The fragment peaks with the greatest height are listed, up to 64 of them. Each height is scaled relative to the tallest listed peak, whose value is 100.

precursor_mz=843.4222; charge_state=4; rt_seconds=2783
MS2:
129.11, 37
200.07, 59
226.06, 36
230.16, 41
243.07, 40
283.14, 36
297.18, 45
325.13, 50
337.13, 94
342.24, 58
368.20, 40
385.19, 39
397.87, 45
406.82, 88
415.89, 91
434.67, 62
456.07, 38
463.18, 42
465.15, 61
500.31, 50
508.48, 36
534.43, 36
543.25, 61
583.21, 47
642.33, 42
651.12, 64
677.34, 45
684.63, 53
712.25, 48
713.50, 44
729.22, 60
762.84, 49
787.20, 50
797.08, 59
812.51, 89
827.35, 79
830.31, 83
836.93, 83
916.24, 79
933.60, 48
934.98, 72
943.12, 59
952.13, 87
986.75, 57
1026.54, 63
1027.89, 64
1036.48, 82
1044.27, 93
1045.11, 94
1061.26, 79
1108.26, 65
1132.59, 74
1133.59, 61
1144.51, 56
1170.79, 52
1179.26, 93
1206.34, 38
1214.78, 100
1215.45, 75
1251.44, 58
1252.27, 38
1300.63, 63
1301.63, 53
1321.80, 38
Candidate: QAAASATQTIAAAQNAASSNKNPAAQQQLVQSCK
Conf.: secure
Modifications: none
Elemental formula: C137H232N46O51S
Error: -2.9 ppm
Explained intensity: 33%
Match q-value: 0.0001
Precursor neutral mass: 3369.660 Da
Residues whose order the peaks leave open: Q1-A2, A3-Q8, N15-A17, S18-N22, P23-A24, A25-Q28, L29-V30, S32-K34
Assigned peaks: 1214.78 -> y24 2+ | 337.13 -> y3 | 1044.27 -> y20 2+ | 1179.26 -> y23 2+ | 830.31 -> b9 | 1036.48 -> b22 2+ | 916.24 -> y17 2+ | 1132.59 -> y10 | 1108.26 -> y21 2+ | 1300.63 -> y12 | 465.15 -> y4 | 1133.59 -> y10 M+1 | 729.22 -> b8 | 200.07 -> b2 | 1301.63 -> y12 M+1 | 677.34 -> y6 | 243.07 -> a3 | 1321.80 -> y26 2+

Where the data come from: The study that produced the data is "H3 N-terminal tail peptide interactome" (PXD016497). The material is from Xenopus laevis. The sample: material: egg extract; extract: biotinylated H3.3 N-terminal tail peptide pull-down, streptavidin beads. Enzymatic digestion was performed using trypsin. These are HCD spectra acquired on Orbitrap Fusion. The fragment scans are low resolution (about ±0.5 m/z).